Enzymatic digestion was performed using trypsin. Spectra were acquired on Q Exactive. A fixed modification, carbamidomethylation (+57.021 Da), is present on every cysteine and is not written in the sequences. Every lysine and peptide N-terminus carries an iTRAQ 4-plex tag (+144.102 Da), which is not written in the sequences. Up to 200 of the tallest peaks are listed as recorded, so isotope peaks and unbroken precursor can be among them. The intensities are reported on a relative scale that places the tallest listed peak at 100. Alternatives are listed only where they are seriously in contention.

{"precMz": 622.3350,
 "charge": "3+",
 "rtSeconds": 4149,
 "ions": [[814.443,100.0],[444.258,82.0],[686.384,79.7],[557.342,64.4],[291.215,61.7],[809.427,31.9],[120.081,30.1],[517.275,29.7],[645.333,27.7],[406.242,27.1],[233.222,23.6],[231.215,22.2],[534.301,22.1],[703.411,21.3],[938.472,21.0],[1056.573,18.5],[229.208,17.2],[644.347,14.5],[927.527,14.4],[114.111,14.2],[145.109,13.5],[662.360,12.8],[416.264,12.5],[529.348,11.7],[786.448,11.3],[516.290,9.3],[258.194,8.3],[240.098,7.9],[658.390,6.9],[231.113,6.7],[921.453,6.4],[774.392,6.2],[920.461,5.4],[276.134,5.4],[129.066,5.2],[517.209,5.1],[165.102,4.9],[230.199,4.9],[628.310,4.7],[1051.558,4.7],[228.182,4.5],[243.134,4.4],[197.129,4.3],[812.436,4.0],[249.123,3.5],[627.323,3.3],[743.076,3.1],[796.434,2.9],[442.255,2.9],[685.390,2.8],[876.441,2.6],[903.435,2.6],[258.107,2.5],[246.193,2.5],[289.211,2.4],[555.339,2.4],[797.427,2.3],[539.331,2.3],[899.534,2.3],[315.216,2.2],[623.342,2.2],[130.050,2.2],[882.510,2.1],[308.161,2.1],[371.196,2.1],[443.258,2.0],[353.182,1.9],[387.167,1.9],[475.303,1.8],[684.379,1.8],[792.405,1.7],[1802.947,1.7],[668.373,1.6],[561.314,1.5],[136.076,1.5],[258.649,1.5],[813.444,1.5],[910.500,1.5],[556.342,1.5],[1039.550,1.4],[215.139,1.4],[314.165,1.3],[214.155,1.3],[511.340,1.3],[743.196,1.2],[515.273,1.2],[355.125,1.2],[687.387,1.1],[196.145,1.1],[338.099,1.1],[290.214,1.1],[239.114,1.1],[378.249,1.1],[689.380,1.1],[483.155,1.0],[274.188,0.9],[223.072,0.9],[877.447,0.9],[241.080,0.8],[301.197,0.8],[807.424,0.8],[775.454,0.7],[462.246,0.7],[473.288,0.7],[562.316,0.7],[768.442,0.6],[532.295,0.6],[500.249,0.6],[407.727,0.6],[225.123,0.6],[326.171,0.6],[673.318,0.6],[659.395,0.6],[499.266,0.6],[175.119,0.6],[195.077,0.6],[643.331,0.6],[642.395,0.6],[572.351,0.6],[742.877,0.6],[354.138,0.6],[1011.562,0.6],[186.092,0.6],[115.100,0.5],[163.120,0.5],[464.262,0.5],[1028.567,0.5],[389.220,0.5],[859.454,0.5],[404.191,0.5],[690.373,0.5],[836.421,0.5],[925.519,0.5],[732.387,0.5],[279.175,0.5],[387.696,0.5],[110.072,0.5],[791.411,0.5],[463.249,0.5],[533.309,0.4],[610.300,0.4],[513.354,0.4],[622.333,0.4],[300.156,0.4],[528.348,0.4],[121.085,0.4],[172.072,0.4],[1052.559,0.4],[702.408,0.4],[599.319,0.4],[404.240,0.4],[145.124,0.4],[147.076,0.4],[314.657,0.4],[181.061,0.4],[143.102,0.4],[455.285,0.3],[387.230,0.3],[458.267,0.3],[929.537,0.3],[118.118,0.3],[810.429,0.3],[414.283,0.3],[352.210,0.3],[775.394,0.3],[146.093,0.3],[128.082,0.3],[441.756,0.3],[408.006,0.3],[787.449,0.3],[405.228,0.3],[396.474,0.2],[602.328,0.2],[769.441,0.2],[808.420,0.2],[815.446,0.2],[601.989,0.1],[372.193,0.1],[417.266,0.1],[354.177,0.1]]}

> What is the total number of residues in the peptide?
The peptide has 13 residues.

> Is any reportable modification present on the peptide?
Nope.

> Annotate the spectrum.
291.22 = y(1) +K, 406.24 = y(2) +D, 534.30 = y(3) +Q, 662.36 = y(4) +Q, 809.43 = y(5) +F, 938.47 = y(6) +E, 1051.56 = y(7) +I, 258.19 = b(1) +L, 315.22 = b(2) +G, 444.26 = b(3) +E, 557.34 = b(4) +I, 686.38 = b(5) +E, 814.44 = b(6) +Q, 927.53 = b(7) +I, 1056.57 = b(8) +E, 274.19 = y(1)-NH3, 389.22 = y(2)-NH3, 516.29 = y(3)-H2O, 517.28 = y(3)-NH3, 258.65 = y(3)-H2O++, 644.35 = y(4)-H2O, 645.33 = y(4)-NH3, 791.41 = y(5)-H2O, 792.41 = y(5)-NH3, 920.46 = y(6)-H2O, 921.45 = y(6)-NH3, 539.33 = b(4)-H2O, 668.37 = b(5)-H2O, 796.43 = b(6)-H2O, 910.50 = b(7)-NH3, 1039.55 = b(8)-NH3, 230.20 = a(1), 416.26 = a(3), 529.35 = a(4), 658.39 = a(5), 786.45 = a(6), 899.53 = a(7), 622.33 = parent+++, 215.14 = int EI-CO, 225.12 = int EI-H2O, 240.10 = int EQ-H2O, 243.13 = int EI, 258.11 = int EQ, 276.13 = int FQ, 300.16 = int GEI, 353.18 = int IEQ-H2O, 371.20 = int IEQ, 404.19 = int FQQ, 120.08 = Imm-F, 145.11 = whole tag, 114.11 = reporter ion, 121.09 = Imm-F isotope, 417.27 = a(3) isotope, 659.40 = a(5) isotope, 687.39 = b(5) isotope, 787.45 = a(6) isotope, 810.43 = y(5) isotope, 815.45 = b(6) isotope, 1052.56 = y(7) isotope

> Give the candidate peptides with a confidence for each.
LGEIEQIEFQQDK
Confidence: confident

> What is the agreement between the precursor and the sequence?
The calculated value is m/z 622.3347, and the resulting error is +0.5 ppm.

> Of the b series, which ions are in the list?
b1, b2, b3, b4, b5, b6, b7 and b8.

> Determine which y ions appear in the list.
y1, y2, y3, y4, y5, y6 and y7.